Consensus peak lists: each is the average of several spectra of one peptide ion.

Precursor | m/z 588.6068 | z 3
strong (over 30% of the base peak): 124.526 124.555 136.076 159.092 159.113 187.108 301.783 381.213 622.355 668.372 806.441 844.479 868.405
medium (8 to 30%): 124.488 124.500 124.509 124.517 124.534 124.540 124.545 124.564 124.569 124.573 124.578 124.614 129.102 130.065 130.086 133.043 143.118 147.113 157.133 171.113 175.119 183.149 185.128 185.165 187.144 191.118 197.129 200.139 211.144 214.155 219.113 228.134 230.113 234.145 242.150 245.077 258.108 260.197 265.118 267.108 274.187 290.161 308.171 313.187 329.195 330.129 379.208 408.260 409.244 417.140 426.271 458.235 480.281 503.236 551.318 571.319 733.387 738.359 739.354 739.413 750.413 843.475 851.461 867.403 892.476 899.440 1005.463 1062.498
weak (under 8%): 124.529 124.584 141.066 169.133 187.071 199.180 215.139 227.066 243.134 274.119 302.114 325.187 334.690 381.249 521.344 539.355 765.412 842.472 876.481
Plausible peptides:
* SVVDDWYC[+57.0215]APLEGPR: 99%
Molecular formula: C78H114N20O25S | Share of listed intensity explained: 28% | Backbone bonds with an ion: 9 of 14 | Stretches of unproven order: S1-V2, V3-W6, G13-P14
Assigned peaks: Imm-C(cam) (133.043) | Imm-Y (136.076) | Imm-W (159.092) | a2 (159.113) | y1 (175.119) | b2 (187.108) | y3 (329.195) | int. VDD (330.129) | y6++ (334.690) | int. DDW (417.140) | y4 (458.235) | y5 (571.319) | y6 (668.372) | y7 (739.413) | y8 (899.440) | y9 (1062.498)

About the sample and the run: The sample originates from Escherichia coli. Precursors were fragmented using HCD.